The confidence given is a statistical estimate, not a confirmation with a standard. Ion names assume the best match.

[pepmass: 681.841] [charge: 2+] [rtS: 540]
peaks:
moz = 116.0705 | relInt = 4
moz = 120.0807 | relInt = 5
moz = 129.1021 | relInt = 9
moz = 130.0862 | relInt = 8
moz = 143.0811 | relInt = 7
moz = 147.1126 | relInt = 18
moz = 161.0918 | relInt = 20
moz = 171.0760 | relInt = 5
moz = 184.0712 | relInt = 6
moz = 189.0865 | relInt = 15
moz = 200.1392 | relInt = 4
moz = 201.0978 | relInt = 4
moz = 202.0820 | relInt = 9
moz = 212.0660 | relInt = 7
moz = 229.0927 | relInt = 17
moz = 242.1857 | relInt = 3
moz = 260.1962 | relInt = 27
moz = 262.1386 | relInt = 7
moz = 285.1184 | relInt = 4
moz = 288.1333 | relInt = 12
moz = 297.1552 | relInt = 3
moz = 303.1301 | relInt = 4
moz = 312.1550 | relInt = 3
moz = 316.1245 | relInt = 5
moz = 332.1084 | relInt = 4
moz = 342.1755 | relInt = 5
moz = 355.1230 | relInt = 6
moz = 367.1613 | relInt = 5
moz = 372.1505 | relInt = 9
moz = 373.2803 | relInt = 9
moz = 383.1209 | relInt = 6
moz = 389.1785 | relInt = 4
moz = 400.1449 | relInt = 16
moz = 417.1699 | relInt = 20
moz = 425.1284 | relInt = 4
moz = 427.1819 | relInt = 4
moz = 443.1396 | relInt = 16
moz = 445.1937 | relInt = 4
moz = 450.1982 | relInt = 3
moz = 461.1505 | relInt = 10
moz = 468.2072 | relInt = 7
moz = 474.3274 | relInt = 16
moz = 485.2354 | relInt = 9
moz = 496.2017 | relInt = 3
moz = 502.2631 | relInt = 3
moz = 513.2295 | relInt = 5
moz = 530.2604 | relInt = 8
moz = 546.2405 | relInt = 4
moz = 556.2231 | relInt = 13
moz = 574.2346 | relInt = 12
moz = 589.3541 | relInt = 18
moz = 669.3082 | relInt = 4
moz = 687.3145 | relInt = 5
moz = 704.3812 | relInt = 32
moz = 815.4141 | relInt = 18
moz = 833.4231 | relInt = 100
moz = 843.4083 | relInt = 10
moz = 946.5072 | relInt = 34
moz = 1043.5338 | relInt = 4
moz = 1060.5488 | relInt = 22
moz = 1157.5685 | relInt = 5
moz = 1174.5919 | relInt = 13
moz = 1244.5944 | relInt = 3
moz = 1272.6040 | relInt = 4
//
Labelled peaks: y1 147.1126 | y2 260.1962 | y3 373.2803 | y4 474.3274 | y5 589.3541 | y6 704.3812 | y7 833.4231 | y8 946.5072 | y9 1060.5488 | y10 1174.5919 | b2 189.0865 | b3 303.1301 | b4 417.1699 | b5 530.2604 | y1-H2O 129.1021 | y1-NH3 130.0862 | y2-H2O 242.1857 | y7-H2O 815.4141 | y10-NH3 1157.5685 | y11-NH3 1244.5944 | b2-H2O 171.0760 | b3-H2O 285.1184 | b4-NH3 400.1449 | b5-NH3 513.2295 | a2 161.0918 | a4 389.1785 | a5 502.2631 | internal SN-H2O 184.0712 | internal NN-CO 201.0978 | internal SN 202.0820 | internal NN 229.0927 | internal SNN 316.1245 | internal DDT 332.1084 | internal NNI 342.1755 | internal DDTI 445.1937 | internal EDDT 461.1505
Call: TSNNIEDDTILK, 99%
Modifications: none | Elemental formula: C56H95N15O24 | Monoisotopic mass: 1361.6674 Da | Bonds covered: 10 of 11 | Order not shown by the fragments: T1-S2

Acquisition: Proteolysis: trypsin. The spectra were recorded on Orbitrap Fusion Lumos.